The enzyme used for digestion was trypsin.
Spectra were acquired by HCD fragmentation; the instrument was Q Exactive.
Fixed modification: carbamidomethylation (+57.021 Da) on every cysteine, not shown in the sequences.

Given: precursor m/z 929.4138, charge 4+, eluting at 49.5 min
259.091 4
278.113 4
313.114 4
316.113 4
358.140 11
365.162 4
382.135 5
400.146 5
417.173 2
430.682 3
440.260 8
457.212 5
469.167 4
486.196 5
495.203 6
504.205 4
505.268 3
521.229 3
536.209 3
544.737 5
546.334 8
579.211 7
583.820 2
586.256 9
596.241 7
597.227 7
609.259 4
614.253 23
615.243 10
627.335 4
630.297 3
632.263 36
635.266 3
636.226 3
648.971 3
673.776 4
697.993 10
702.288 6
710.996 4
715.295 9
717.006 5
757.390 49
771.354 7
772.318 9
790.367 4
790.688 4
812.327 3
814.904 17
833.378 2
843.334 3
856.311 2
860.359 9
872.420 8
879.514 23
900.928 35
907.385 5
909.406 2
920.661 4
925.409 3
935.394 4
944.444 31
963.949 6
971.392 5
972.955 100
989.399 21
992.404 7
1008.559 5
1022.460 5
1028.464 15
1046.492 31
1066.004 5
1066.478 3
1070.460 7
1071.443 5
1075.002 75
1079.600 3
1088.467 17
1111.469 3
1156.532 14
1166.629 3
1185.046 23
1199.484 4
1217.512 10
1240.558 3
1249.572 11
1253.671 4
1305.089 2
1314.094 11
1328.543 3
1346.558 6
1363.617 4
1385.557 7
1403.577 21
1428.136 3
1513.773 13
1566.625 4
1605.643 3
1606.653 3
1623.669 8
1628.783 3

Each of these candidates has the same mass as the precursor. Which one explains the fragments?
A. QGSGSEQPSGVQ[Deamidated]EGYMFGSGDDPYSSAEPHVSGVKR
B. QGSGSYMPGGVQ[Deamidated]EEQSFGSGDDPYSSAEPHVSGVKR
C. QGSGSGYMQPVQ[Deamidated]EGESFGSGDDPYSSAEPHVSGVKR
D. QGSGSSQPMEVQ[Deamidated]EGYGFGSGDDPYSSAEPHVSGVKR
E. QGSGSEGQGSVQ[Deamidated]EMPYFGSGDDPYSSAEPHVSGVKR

Option D, QGSGSSQPMEVQ[Deamidated]EGYGFGSGDDPYSSAEPHVSGVKR. Matched b and y ions by option: 23 for A, 23 for B, 23 for C, 45 for D and 23 for E.

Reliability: 99%
Matched peaks: 259.091: internal Q[Deamidated]E, 278.113: internal GYG, 313.114: b4-NH3+, 316.113: internal Q[Deamidated]EG, 358.140: internal PME, 400.146: b5-NH3+, 417.173: b5+, 440.260: y8++, 457.212: internal PMEV, 486.196: b6-H2O+, 504.205: b6+, 505.268: y14+++, 546.334: y5+, 583.820: y11++, 586.256: internal PMEVQ[Deamidated], 614.253: b7-H2O+, 615.243: b7-NH3+, 627.335: y12++, 632.263: b7+, 635.266: internal PYSSAE, 648.971: y19+++, 697.993: y20+++, 715.295: internal PMEVQ[Deamidated]E, 717.006: y21+++, 757.390: y14++, 771.354: y22+++, 790.367: y23+++, 814.904: y15++, 833.378: y24+++, 843.334: b9-NH3+, 860.359: b9+, 872.420: y16++, 879.514: y8+, 900.928: y17++, 909.406: y26+++, 944.444: y18++, 963.949: y19-H2O++, 971.392: b10-H2O+, 972.955: y19++, 989.399: b10+, 1008.559: y9+, 1028.464: y29+++, 1046.492: y20++, 1066.004: y21-H2O++, 1066.478: y21-NH3++, 1070.460: b11-H2O+, 1071.443: b11-NH3+, 1075.002: y21++, 1079.600: y10+, 1088.467: b11+, 1156.532: y22++, 1166.629: y11+, 1185.046: y23++, 1199.484: b12-H2O+, 1217.512: b12+, 1240.558: y24-H2O++, 1249.572: y24++, 1253.671: y12+, 1305.089: y25-H2O++, 1314.094: y25++, 1328.543: b13-H2O+, 1346.558: b13+, 1363.617: y26++, 1385.557: b14-H2O+, 1403.577: b14+, 1428.136: y27++, 1513.773: y14+, 1566.625: b15+, 1605.643: b16-H2O+, 1606.653: b16-NH3+, 1623.669: b16+, 1628.783: y15+